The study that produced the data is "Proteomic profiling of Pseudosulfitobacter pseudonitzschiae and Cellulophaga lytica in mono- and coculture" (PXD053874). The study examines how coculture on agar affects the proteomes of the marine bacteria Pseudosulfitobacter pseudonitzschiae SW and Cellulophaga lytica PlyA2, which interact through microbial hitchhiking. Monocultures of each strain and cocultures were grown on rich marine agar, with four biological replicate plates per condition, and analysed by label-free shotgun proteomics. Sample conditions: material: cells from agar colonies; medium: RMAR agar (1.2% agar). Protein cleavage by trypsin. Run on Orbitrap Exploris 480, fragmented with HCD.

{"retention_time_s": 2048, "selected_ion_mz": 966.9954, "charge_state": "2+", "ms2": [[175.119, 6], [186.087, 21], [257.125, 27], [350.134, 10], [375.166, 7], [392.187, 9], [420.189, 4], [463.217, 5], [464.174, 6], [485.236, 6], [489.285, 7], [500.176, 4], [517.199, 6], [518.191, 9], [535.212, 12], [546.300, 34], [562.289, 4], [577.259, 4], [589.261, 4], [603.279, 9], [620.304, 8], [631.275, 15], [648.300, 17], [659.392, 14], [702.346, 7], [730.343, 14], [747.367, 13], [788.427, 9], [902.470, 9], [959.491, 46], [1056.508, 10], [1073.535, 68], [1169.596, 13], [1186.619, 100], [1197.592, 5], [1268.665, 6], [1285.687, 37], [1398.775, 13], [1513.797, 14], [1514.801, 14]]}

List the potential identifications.
1. ANAYDLVLNGNEIGGGSIR [0.99]

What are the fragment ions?
y1 = 175.12, y6 = 546.30, y8 = 788.43, y9 = 902.47, y10 = 959.49, y11 = 1073.54, y12 = 1186.62, y13 = 1285.69, y14 = 1398.78, y15 = 1513.80, b2 = 186.09, b3 = 257.13, b4 = 420.19, b5 = 535.21, b6 = 648.30, b7 = 747.37, y11-NH3 = 1056.51, y12-NH3 = 1169.60, y13-NH3 = 1268.67, b5-NH3 = 518.19, b6-NH3 = 631.28, b7-NH3 = 730.34, a6 = 620.30, int. AYD = 350.13, int. AYDL = 463.22, y15 isotope = 1514.80

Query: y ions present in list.
y1, y6, y8, y9, y10, y11, y12, y13, y14 and y15.

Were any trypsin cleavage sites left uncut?
Zero.